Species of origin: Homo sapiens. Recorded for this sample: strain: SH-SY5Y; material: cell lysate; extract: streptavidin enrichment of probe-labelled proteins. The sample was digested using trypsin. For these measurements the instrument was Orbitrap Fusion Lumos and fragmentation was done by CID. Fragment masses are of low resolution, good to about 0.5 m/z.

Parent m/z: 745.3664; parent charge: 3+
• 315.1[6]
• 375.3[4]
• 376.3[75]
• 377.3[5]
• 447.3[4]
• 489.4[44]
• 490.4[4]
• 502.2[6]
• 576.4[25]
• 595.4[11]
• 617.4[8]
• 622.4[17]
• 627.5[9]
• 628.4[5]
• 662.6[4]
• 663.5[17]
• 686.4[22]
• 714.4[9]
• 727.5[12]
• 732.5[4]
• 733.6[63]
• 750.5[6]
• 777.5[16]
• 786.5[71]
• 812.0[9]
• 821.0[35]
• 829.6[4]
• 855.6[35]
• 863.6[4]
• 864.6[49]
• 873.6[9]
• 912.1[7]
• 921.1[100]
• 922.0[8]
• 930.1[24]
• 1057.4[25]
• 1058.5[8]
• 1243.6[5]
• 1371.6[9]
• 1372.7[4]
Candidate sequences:
#1 DPTGMDPDDIWQLSSSLK(tmt) [high]
Modifications: a TMT 6/10/11-plex tag on K18
Formula: C94[13C]4H153N22[15N]O34S
Mass error: -0.1 ppm
Explained intensity: 77%
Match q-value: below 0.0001
Source protein: Signal peptidase complex subunit 2 (SPCS2, Q15005)
Marked peaks:
| m/z | ion |
|---|---|
| 376.3 | y1 |
| 489.4 | y2 |
| 576.4 | y3 |
| 663.5 | y4 |
| 750.5 | y5 |
| 863.6 | y6 |
| 502.2 | b5 |
| 617.4 | b6 |
| 714.4 | b7 |
| 1057.4 | b10 |
| 1243.6 | b11 |
| 622.4 | b11^2+ |
| 1371.6 | b12 |
| 686.4 | b12^2+ |
| 786.5 | b14^2+ |
| 873.6 | b16^2+ |
| 930.1 | b17^2+ |
| 732.5 | y5-18 |
| 777.5 | b14-18^2+ |
| 821.0 | b15-18^2+ |
| 864.6 | b16-18^2+ |
| 921.1 | b17-18^2+ |
| 377.3 | y1 isotope |
| 490.4 | y2 isotope |
| 1058.5 | b10 isotope |
| 1372.7 | b12 isotope |